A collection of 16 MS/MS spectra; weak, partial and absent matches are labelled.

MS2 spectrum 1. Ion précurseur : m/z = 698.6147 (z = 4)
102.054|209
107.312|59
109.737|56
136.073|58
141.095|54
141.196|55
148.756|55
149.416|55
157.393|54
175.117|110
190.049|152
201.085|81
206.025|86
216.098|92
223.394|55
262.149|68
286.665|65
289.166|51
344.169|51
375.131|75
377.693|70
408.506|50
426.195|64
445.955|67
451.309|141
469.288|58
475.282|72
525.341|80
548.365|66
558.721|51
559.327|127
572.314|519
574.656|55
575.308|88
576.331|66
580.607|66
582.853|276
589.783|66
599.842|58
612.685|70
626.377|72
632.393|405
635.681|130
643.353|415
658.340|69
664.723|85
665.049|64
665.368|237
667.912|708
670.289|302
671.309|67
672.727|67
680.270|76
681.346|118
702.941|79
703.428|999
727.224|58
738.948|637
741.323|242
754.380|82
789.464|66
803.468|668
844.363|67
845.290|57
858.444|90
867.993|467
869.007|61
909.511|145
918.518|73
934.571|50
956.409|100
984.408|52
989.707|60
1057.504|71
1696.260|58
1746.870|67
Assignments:
immonium E	102.054
y1	175.117
int. AE	201.085
int. SQ	216.098
y2	262.149
y8-18(2+)	426.195
b4(2+)	525.341
y6-98	572.314
b5(2+)	582.853
b6(2+)	632.393
y7-98	643.353
b7(2+)	667.912
y6	670.289
b8(2+)	703.428
b9(2+)	738.948
y7	741.323
b10(2+)	803.468
y9-98	858.444
b11(2+)	867.993
b12-18(2+)	909.511
b12(2+)	918.518
y9	956.409
Shortlist:
* [iTRAQ8plex]-K[iTRAQ8plex]AQLDVAAAEETSQAGAS[Phospho]LSR, 90%
* [iTRAQ8plex]-K[iTRAQ8plex]AQLDVAAAEETSQAGASLS[Phospho]R, 5%
Localization is not certain.
Precursor error: -2.8 ppm | Protein match: Uncharacterized protein (PTTT1_LOCUS18687, A0A8J9T1Q0) | Taxon: Phaeodactylum tricornutum

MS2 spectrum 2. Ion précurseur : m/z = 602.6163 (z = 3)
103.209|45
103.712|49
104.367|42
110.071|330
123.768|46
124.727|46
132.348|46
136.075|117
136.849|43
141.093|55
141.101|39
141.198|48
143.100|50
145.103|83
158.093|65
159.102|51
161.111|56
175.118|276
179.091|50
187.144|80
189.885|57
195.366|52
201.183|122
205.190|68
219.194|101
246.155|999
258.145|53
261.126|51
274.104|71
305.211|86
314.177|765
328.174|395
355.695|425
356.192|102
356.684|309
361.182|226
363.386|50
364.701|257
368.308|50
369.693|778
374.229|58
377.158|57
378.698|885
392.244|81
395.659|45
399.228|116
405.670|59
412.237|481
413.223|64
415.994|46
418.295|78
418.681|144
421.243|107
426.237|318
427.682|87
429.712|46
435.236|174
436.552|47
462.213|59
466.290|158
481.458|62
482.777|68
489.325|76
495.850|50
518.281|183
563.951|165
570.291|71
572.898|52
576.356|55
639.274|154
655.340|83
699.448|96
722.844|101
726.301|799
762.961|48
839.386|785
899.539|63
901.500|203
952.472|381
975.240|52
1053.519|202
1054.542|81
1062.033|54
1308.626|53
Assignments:
immonium H	110.071
immonium Y	136.075
y1-17	158.093
y1	175.118
y2	246.155
tag ion	305.211
b4-98(2+)	328.174
y3	361.182
b4(2+)	377.158
b5-98(2+)	378.698
b1	392.244
b5-18(2+)	418.681
b5(2+)	427.682
b6-98(2+)	435.236
b3-98	518.281
y5	639.274
b4-98	655.340
y6	726.301
y7	839.386
y8	952.472
y9	1053.519
Shortlist:
* [iTRAQ8plex]-SGS[Phospho]HTLLSYDDAR, 90%
* [iTRAQ8plex]-S[Phospho]GSHTLLSYDDAR, 5%
Localization is not certain.
Precursor error: -1.6 ppm | Protein match: Peptidase M3A/M3B catalytic domain-containing protein (PHATRDRAFT_48190, B7G6A3) | Taxon: Phaeodactylum tricornutum

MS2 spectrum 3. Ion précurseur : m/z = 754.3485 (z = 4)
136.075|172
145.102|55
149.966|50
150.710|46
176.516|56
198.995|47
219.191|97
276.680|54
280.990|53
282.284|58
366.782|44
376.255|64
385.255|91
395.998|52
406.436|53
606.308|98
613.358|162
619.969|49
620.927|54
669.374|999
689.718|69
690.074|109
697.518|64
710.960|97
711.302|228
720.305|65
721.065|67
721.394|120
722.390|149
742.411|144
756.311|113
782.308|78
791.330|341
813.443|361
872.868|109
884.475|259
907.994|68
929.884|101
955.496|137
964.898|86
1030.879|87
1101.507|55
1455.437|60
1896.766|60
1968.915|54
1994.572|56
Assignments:
immonium Y	136.075
b1	376.255
y3	385.255
y5	613.358
b9-18(2+)	711.302
b9(2+)	720.305
b4	721.394
y6	742.411
b11(2+)	791.330
y7	813.443
b12(2+)	872.868
y8	884.475
b13(2+)	929.884
b14-17(2+)	964.898
Shortlist:
* [iTRAQ8plex]-AM[Oxidation]TPDRY[Phospho]M[Oxidation]GAAYNSNAAAEEVPLR, 65%
* [iTRAQ8plex]-AM[Oxidation]T[Phospho]PDRYM[Oxidation]GAAYNSNAAAEEVPLR, 20%
Localization is not certain.
Protein match: PDZ domain-containing protein (PHATRDRAFT_44886, B7FW06) | Taxon: Phaeodactylum tricornutum

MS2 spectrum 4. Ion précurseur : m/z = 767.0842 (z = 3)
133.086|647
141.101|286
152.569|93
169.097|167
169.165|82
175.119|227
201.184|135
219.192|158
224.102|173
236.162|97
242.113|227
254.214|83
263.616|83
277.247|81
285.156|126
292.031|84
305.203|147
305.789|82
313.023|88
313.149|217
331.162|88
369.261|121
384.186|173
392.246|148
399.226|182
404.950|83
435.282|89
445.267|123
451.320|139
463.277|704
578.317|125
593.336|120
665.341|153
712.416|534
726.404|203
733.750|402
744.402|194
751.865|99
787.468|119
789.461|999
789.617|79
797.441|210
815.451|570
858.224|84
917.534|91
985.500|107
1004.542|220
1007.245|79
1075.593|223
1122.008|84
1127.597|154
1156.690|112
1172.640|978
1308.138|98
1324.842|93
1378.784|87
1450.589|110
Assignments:
int. AP-28	141.101
int. AP	169.097
y1	175.119
int. PSG-18	224.102
int. PSG	242.113
int. SQP	313.149
int. PASQ	384.186
b1	392.246
a2	435.282
b2-18	445.267
b2	463.277
y11-17(2+)	578.317
y5	593.336
b5-18	726.404
y7	789.461
b6-18	797.441
b6	815.451
y8	917.534
y9	1004.542
y10	1075.593
b10	1127.597
y11	1172.640
Shortlist:
* [iTRAQ8plex]-SAPPSAPSGAPASQPVFLGTR, 99%
Precursor error: +1.4 ppm | Protein match: dihydrolipoyllysine-residue succinyltransferase (PTTT1_LOCUS31782, A0A8J9SZL0) | Taxon: Phaeodactylum tricornutum

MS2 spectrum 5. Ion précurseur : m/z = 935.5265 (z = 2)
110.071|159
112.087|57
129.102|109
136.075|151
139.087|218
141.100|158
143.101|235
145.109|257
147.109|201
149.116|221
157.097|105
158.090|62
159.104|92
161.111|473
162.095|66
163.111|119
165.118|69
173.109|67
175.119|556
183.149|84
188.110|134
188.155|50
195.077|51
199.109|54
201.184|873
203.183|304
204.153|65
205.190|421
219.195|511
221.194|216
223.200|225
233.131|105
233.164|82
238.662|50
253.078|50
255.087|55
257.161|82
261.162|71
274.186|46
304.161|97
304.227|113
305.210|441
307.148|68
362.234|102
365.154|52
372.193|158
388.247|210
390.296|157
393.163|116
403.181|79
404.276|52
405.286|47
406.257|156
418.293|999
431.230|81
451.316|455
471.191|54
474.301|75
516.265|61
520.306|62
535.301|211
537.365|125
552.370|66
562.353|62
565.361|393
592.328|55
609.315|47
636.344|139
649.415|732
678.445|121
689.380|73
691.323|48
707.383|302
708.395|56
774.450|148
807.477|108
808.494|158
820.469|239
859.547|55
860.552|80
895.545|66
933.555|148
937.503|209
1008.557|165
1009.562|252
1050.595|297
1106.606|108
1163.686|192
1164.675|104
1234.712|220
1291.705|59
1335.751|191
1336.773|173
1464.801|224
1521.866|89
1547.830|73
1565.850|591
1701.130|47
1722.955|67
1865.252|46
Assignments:
immonium R-17	112.087
immonium Y	136.075
y1-17	158.090
y1	175.119
y2-17	257.161
y2	274.186
tag ion	305.210
b1	406.257
y4	474.301
b2	535.301
b3	636.344
b4-18	689.380
b4	707.383
y7	774.450
b5	820.469
b6	933.555
y8	937.503
y9	1050.595
y10	1163.686
y11	1234.712
y12	1335.751
y13	1464.801
Shortlist:
* [iTRAQ8plex]-TETAILYSNVSLVR, 99%
Precursor error: -6.9 ppm | Protein match: Activator of Hsp90 ATPase AHSA1-like N-terminal domain-containing protein (PHATRDRAFT_47589, B7G468) | Taxon: Phaeodactylum tricornutum

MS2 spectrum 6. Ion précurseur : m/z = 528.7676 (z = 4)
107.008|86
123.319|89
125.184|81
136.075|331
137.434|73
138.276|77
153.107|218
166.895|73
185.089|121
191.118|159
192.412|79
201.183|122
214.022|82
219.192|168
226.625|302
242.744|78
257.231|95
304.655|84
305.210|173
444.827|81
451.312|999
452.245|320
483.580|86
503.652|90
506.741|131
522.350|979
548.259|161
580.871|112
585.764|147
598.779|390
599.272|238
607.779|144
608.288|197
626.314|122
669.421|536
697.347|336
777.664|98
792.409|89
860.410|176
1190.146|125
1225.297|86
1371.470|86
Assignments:
immonium Y	136.075
tag ion	305.210
y1	451.312
b1	452.245
y2	522.350
b3	626.314
y3	669.421
b4	697.347
b5	860.410
Shortlist:
* [iTRAQ8plex]-M[Oxidation]SSAYS[Phospho]TTTLFAK[iTRAQ8plex], 30%
* [iTRAQ8plex]-M[Oxidation]SSAYSTT[Phospho]TLFAK[iTRAQ8plex], 25%
* [iTRAQ8plex]-M[Oxidation]SSAYST[Phospho]TTLFAK[iTRAQ8plex], 25%
* [iTRAQ8plex]-M[Oxidation]SSAYSTTT[Phospho]LFAK[iTRAQ8plex], 20%
Localization is not certain.
Protein match: Uncharacterized protein (PTTT1_LOCUS41813, A0A8J9TJQ9) | Taxon: Phaeodactylum tricornutum

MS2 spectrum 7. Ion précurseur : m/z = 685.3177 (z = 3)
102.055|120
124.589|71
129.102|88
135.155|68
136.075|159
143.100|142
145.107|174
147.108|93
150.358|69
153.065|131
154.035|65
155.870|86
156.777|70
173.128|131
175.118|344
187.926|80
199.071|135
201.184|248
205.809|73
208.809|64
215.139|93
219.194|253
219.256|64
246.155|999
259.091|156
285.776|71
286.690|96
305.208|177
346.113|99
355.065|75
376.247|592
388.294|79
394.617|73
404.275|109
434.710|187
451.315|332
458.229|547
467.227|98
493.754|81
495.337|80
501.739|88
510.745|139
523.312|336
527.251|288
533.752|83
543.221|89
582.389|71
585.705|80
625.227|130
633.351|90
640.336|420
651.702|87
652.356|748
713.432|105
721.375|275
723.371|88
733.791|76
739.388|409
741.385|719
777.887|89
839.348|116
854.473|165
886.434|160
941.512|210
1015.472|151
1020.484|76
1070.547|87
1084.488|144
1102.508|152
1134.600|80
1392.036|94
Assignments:
immonium E	102.055
y1	175.118
int. LT	215.139
y2	246.155
tag ion	305.208
b1	376.247
y4	458.229
b2	523.312
y5-98	527.251
y5	625.227
y6-98	640.336
b3	652.356
b4-18	721.375
b4	739.388
y7-98	741.385
y7	839.348
y8-98	854.473
b5	886.434
y9-98	941.512
b6	1015.472
y10-98	1070.547
b7-18	1084.488
b7	1102.508
Shortlist:
* [iTRAQ8plex]-AFESM[Oxidation]ESLTLS[Phospho]PDAR, 99%
Precursor error: -3.4 ppm | Protein match: Cyclin N-terminal domain-containing protein (PTTT1_LOCUS21480, A0A8J9X386) | Taxon: Phaeodactylum tricornutum

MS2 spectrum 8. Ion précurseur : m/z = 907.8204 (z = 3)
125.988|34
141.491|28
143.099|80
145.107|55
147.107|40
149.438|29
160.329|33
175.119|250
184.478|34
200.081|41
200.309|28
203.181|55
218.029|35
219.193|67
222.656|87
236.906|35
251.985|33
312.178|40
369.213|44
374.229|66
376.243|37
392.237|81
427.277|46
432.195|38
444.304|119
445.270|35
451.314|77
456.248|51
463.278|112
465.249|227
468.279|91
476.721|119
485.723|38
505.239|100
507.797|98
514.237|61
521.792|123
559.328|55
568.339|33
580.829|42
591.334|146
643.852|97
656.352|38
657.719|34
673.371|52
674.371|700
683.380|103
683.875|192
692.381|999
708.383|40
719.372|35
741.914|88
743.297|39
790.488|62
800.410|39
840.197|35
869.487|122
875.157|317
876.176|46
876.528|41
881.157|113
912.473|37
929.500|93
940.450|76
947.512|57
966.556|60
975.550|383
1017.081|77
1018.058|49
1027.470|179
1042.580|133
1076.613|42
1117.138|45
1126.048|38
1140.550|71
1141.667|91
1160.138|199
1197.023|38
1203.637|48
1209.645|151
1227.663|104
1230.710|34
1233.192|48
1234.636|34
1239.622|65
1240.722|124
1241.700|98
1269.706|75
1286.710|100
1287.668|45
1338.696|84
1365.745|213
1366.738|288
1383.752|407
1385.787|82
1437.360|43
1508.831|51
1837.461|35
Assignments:
y1	175.119
y3(2+)	222.656
int. PTGI	369.213
b1	392.237
y3-17	427.277
y3	444.304
b2-18	445.270
b2	463.278
int. PTGIV	468.279
y4	559.328
b3	591.334
y11(2+)	643.852
b4-98	674.371
y12-18(2+)	683.380
y12-17(2+)	683.875
y12(2+)	692.381
y13(2+)	741.914
p-98(3+)	875.157
b7-98	929.500
y18-18(2+)	966.556
y18(2+)	975.550
y19-98(2+)	1017.081
b7	1027.470
b8-98	1042.580
b8	1140.550
b9-98	1141.667
b9	1239.622
b10-98	1240.722
y11	1286.710
b10	1338.696
y12-18	1365.745
y12-17	1366.738
y12	1383.752
Shortlist:
* [iTRAQ8plex]-SAQT[Phospho]PTGIVVPPISTSIEDLRR, 99%
Precursor error: -0.8 ppm | Protein match: Uncharacterized protein (PHATRDRAFT_42689, B7FP70) | Taxon: Phaeodactylum tricornutum

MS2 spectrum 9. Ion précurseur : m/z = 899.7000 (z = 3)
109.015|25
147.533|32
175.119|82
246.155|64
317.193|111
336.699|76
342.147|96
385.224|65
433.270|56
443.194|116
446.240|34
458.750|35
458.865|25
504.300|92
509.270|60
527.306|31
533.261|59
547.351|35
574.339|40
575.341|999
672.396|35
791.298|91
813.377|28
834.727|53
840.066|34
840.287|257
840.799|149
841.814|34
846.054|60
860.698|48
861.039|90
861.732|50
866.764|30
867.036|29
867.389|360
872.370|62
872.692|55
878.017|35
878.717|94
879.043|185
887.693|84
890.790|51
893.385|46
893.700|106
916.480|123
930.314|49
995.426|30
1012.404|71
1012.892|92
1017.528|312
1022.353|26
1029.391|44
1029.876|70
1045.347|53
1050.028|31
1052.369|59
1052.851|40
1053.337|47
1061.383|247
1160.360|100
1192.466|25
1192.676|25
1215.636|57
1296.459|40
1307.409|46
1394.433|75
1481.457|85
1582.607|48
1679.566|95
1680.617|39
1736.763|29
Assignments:
y1	175.119
y2	246.155
y6(2+)	336.699
y6	672.396
p-98(3+)	867.036
p-18(3+)	893.700
y19(2+)	1012.892
Shortlist:
* [Acetyl]-MEAIDASGGLDGSMS[Phospho]T[Phospho]DNALVVDAR, 15%
* [Acetyl]-MEAIDASGGLDGS[Phospho]MS[Phospho]TDNALVVDAR, 15%
* [Acetyl]-MEAIDAS[Phospho]GGLDGSMS[Phospho]TDNALVVDAR, 10%
* [Acetyl]-MEAIDASGGLDGS[Phospho]MST[Phospho]DNALVVDAR, 10%
Localization is not certain.

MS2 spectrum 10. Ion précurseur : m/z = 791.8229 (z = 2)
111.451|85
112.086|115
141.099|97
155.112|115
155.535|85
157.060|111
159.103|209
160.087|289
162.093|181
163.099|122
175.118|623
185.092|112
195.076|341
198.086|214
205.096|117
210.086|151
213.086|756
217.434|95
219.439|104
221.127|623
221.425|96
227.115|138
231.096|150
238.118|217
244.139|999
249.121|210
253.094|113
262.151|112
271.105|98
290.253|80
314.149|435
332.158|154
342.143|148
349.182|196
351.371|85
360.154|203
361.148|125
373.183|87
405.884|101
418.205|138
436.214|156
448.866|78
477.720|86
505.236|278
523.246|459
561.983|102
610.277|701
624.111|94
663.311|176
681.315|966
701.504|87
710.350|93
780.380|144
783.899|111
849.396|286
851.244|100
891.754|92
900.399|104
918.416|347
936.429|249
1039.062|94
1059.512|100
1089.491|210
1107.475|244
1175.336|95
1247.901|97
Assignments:
immonium R-17	112.086
y1	175.118
int. FG	205.096
b2-18	213.086
int. TF-28	221.127
b2	231.096
y2-18	244.139
int. TF	249.121
y2	262.151
y3-17	332.158
y3	349.182
b3-18	360.154
y4-18	418.205
y4	436.214
y5-18	505.236
y5	523.246
y6	610.277
y7	681.315
y8	780.380
y9-98	849.396
y10-98	936.429
Shortlist:
* [Acetyl]-STFGNSS[Phospho]VASSSSSR, 90%
* [Acetyl]-STFGNS[Phospho]SVASSSSSR, 10%
Localization is not certain.
Precursor error: +0.3 ppm | Protein match: Uncharacterized protein (PTTT1_LOCUS1198, A0A8J9RXQ5) | Taxon: Phaeodactylum tricornutum

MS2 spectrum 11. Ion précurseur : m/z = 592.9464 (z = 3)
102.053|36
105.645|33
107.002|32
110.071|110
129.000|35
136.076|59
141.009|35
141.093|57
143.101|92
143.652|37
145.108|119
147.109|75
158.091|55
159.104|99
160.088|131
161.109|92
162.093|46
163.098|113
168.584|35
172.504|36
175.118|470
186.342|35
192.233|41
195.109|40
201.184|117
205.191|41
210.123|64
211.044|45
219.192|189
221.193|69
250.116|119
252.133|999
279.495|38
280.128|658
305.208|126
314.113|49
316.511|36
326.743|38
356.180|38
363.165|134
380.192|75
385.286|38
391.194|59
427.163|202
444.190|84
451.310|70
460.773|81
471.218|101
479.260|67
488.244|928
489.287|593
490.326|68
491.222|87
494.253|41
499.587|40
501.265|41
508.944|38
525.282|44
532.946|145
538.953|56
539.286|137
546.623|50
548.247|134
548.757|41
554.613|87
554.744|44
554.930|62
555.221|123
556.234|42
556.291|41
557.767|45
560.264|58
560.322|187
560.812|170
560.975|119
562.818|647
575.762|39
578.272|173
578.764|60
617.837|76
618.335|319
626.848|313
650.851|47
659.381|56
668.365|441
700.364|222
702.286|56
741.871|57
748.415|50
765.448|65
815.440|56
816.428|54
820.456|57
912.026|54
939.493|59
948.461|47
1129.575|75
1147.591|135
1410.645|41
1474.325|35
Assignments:
immonium E	102.053
y1-17	158.091
y1	175.118
b3-98	280.128
y3	391.194
b4-98	427.163
y5(2+)	460.773
y4-17	471.218
y4	488.244
y6(2+)	489.287
int. GK[iTRAQ8plex]	490.326
b5-98	555.221
y7(2+)	562.818
y8-18(2+)	617.837
y8-17(2+)	618.335
y8(2+)	626.848
y9-64(2+)	668.365
y9(2+)	700.364
b6-98	702.286
int. QFGK[iTRAQ8plex]	765.448
Shortlist:
* [Acetyl]-AS[Phospho]PM[Oxidation]QFGK[iTRAQ8plex]PSER, 99%
Precursor error: -2.6 ppm | Protein match: Uncharacterized protein (PHATRDRAFT_46540, B7G1K4) | Taxon: Phaeodactylum tricornutum

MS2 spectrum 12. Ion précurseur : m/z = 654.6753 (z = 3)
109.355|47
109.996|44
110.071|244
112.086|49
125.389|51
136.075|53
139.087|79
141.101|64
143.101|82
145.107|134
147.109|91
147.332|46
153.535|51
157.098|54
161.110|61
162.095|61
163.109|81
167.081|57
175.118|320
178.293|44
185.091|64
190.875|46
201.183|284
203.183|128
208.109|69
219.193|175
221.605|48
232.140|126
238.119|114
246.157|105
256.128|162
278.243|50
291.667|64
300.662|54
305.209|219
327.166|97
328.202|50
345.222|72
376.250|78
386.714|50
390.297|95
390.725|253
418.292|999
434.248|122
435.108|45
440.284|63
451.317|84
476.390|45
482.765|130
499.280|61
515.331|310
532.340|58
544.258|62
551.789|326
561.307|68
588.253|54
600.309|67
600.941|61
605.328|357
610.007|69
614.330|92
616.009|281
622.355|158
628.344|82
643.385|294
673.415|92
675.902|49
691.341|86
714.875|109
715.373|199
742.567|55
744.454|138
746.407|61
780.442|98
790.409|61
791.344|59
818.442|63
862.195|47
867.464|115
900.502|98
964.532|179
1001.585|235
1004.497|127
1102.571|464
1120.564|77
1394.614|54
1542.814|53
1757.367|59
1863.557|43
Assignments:
immonium H	110.071
immonium R-17	112.086
y1	175.118
y2	232.140
int. PSA-18	238.119
int. PSA	256.128
tag ion	305.209
int. PSAA	327.166
y3-17	328.202
y3	345.222
a1	390.297
y7(2+)	390.725
b1	418.292
y8(2+)	434.248
y9(2+)	482.765
y5	515.331
y6	643.385
b4	673.415
b5	744.454
y7	780.442
y8	867.464
b7-98	900.502
y9	964.532
y11-98	1120.564
Shortlist:
* [iTRAQ8plex]-LPSAASS[Phospho]PSHQAVIGR, 90%
* [iTRAQ8plex]-LPSAAS[Phospho]SPSHQAVIGR, 10%
Localization is not certain.
Precursor error: +0.1 ppm | Protein match: Golgi SNAP receptor complex member 1 (PTTT1_LOCUS48214, A0A8J9X7V9) | Taxon: Phaeodactylum tricornutum

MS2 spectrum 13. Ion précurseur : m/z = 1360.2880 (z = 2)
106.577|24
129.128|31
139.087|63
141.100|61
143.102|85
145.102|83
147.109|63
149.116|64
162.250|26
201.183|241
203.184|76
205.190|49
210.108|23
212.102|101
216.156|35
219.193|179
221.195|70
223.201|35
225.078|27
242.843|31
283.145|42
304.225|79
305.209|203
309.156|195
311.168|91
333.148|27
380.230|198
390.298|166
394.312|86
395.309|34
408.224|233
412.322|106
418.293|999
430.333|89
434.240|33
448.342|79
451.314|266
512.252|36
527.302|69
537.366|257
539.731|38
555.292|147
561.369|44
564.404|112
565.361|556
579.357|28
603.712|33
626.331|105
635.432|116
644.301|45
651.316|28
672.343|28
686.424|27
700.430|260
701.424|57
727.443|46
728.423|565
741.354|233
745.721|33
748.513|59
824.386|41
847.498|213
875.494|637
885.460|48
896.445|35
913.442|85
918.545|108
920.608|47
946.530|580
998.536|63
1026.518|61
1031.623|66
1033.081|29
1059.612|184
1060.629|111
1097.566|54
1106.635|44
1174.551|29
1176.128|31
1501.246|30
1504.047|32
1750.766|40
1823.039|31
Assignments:
int. PN	212.102
tag ion	305.209
int. PPN	309.156
int. PNV	311.168
a1	390.298
int. PPNV	408.224
b1	418.293
y1	451.314
a2	537.366
int. PPNVF	555.292
y2	564.404
b2	565.361
y3	635.432
int. PNVFAD	644.301
a3	700.430
b3	728.423
y4	748.513
a4	847.498
b4	875.494
y6	920.608
b5	946.530
b6	1059.612
Shortlist:
* [iTRAQ8plex]-LFYFAIPPNVFADTALAIK[iTRAQ8plex], 99%
Precursor error: +0.2 ppm | Protein match: glucose-6-phosphate dehydrogenase (NADP(+)) (PTTT1_LOCUS6540, A0A8J9SF51) | Taxon: Phaeodactylum tricornutum

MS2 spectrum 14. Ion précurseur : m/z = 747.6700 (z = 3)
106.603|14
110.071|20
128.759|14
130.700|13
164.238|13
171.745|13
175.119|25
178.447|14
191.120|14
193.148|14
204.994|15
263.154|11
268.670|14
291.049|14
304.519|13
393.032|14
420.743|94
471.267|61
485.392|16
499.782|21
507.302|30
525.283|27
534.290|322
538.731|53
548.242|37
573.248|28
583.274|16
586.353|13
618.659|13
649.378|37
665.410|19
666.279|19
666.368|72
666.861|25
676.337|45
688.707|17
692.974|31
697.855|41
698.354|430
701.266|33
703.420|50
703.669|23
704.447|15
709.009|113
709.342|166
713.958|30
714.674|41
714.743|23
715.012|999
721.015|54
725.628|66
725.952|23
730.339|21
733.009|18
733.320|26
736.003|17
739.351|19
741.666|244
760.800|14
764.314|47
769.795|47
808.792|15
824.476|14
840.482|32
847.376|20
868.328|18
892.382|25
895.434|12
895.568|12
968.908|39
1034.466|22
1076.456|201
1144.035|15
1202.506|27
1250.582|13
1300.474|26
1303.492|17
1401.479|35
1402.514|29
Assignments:
immonium H	110.071
y1	175.119
b5(2+)	420.743
b6(2+)	471.267
b7(2+)	499.782
b2	507.302
b8-98(2+)	534.290
y10(2+)	538.731
y5	548.242
y11-98(2+)	573.248
b8(2+)	583.274
b3-18	586.353
y13(2+)	701.266
b4	703.420
p-98(3+)	715.012
b11-18(2+)	730.339
b11(2+)	739.351
p-18(3+)	741.666
y14-18(2+)	760.800
y7	764.314
y14(2+)	769.795
b5	840.482
b13(2+)	847.376
y8	892.382
y10	1076.456
y12-98	1202.506
y12	1300.474
Shortlist:
* [iTRAQ8plex]-TTPVHTGS[Phospho]PSQSESGNDR, 99%
Precursor error: -5.9 ppm | Protein match: MJ1316 RNA cyclic group end recognition domain-containing protein (PHATR_46676, B5Y3F1) | Taxon: Phaeodactylum tricornutum

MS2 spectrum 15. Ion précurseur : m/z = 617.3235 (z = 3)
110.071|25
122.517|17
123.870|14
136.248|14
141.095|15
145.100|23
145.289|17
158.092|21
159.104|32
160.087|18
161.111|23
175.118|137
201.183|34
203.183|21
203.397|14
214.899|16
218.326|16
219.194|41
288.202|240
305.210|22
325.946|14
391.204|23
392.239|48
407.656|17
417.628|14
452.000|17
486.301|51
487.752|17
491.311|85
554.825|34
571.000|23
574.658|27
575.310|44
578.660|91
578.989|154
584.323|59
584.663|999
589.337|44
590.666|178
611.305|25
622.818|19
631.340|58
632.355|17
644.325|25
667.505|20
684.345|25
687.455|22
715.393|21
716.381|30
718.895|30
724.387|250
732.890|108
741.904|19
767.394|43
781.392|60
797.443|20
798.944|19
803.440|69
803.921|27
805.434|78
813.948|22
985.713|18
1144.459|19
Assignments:
immonium H	110.071
y1-17	158.092
y1	175.118
y2	288.202
tag ion	305.210
y7-98(2+)	391.204
b1	392.239
b6(2+)	486.301
b2	491.311
b7(2+)	554.825
y5	575.310
p-98(3+)	584.663
b8-98(2+)	589.337
y11-98(2+)	631.340
y6-98	644.325
b11-98(2+)	732.890
y7-98	781.392
Shortlist:
* [iTRAQ8plex]-SVPVQRHS[Phospho]ASELR, 99%
Precursor error: -1.5 ppm | Protein match: PH domain-containing protein (PHATRDRAFT_49014, B7G974) | Taxon: Phaeodactylum tricornutum

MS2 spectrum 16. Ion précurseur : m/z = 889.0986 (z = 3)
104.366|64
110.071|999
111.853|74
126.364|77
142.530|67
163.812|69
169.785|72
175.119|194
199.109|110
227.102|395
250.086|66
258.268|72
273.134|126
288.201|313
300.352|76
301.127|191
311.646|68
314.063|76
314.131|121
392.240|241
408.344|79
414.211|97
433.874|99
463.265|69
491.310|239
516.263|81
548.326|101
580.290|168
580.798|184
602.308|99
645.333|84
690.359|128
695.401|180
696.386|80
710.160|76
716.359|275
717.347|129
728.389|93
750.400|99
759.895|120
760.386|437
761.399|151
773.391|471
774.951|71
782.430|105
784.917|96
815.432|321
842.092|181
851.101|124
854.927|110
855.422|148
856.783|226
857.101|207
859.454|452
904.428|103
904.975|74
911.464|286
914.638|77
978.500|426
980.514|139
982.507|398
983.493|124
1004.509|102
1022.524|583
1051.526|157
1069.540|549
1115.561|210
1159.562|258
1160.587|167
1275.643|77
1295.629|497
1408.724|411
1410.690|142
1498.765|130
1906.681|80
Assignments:
immonium H	110.071
y1	175.119
int. PE	227.102
int. HY-28	273.134
y2	288.201
int. HY	301.127
int. SPE	314.131
b1	392.240
int. IHY	414.211
b2	491.310
b3	548.326
y11-98(2+)	580.290
b4	695.401
y8-98	760.386
b12(2+)	773.391
b5	782.430
b13(2+)	854.927
b13(2+) 13C	855.422
y9-98	859.454
b6	911.464
b7	982.507
b16(2+)	983.493
y10-98	1022.524
b8-18	1051.526
b8	1069.540
y11-98	1159.562
b10	1295.629
b11	1408.724
y14-98	1498.765
Shortlist:
* [iTRAQ8plex]-SVGFSEASPEIHYVASSGTS[Phospho]LR, 35%
* [iTRAQ8plex]-SVGFSEASPEIHYVASS[Phospho]GTSLR, 35%
* [iTRAQ8plex]-SVGFSEASPEIHYVAS[Phospho]SGTSLR, 20%
* [iTRAQ8plex]-SVGFSEASPEIHYVASSGT[Phospho]SLR, 10%
Localization is not certain.
Protein match: Uncharacterized protein (PHATRDRAFT_45002, B7FV86) | Taxon: Phaeodactylum tricornutum

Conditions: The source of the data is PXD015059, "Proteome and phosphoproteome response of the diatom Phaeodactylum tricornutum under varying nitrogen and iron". In terms of species, the sample is from Phaeodactylum tricornutum. Trypsin digestion, iTRAQ 8-plex labelling, fractionation, IMAC phosphopeptide enrichment for phospho runs, LC-MS/MS on LTQ Orbitrap Velos or Velos Pro. The enzyme used for digestion was trypsin. Instrument used: LTQ Orbitrap Velos.